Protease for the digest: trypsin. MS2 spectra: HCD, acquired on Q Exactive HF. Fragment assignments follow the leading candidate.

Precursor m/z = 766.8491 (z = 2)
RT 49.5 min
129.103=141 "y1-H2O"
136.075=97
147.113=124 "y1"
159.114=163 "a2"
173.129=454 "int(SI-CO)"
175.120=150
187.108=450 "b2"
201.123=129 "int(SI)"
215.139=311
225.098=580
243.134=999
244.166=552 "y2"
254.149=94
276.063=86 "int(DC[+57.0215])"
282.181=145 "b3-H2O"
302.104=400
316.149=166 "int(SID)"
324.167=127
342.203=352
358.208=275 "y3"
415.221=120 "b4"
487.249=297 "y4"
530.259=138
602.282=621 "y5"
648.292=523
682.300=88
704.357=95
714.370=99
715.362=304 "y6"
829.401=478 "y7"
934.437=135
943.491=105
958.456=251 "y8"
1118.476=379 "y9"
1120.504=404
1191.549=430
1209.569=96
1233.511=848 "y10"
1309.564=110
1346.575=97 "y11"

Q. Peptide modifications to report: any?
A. Yes, carbamidomethylation on C5.

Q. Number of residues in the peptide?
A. It contains 13 residues.

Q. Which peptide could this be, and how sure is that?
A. VSIDC[+57.0215]ENIDENPK
ID confidence: near certain
Alternative assignments: none found
Apparently also in the isolation window: LEVAGETESDLNQK, charge 2, m/z 766.88; its peaks: b2 243.13; b3 342.20; y6 704.36; y10 1120.50; y11 1191.55